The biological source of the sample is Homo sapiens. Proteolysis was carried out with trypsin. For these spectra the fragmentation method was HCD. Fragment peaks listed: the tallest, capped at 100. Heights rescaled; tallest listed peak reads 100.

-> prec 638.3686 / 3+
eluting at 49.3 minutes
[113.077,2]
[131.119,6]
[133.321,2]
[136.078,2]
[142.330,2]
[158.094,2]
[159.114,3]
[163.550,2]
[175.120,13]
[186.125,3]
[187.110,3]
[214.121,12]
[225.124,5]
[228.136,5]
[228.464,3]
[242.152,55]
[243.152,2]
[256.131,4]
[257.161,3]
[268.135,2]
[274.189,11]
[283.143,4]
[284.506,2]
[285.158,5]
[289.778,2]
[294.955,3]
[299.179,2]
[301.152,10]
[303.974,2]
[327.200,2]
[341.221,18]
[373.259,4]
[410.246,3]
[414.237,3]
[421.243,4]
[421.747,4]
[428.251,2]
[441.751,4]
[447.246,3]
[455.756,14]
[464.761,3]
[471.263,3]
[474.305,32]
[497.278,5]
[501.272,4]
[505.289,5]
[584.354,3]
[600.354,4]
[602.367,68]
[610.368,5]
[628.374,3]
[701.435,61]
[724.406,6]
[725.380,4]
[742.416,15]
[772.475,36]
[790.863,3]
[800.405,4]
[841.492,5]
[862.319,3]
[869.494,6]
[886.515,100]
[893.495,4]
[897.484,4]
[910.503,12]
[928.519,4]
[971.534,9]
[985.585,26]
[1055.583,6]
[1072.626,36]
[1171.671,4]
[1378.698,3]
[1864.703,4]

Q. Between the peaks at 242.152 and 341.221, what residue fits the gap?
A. A gap of 99.069 fits valine (V), residue mass 99.068.

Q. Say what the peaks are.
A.
- 175.12: y1 +R
- 274.19: y2 +V
- 373.26: y3 +V
- 474.31: y4 +T
- 602.37: y5 +Q
- 701.44: y6 +V
- 772.48: y7 +A
- 886.52: y8 +N
- 985.59: y9 +V
- 1072.63: y10 +S
- 242.15: b2 +LQ
- 341.22: b3 +V
- 428.25: b4 +S
- 628.37: b6 +SI
- 742.42: b7 +N
- 841.49: b8 +V
- 928.52: b9 +S
- 158.09: y1-NH3
- 257.16: y2-NH3
- 584.35: y5-H2O
- 869.49: y8-NH3
- 1055.58: y10-NH3
- 225.12: b2-NH3
- 410.25: b4-H2O
- 497.28: b5-H2O
- 610.37: b6-H2O
- 724.41: b7-H2O
- 725.38: b7-NH3
- 910.50: b9-H2O
- 159.11: internal-VS-CO
- 186.13: internal-NV-CO
- 187.11: internal-VS
- 214.12: internal-NV
- 228.14: internal-QV
- 283.14: internal-NVS-H2O
- 285.16: internal-VNA
- 301.15: internal-NVS
- 414.24: internal-SINV

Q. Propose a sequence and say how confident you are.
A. LQVSSINVSVNAVQTVVR
ID confidence: very high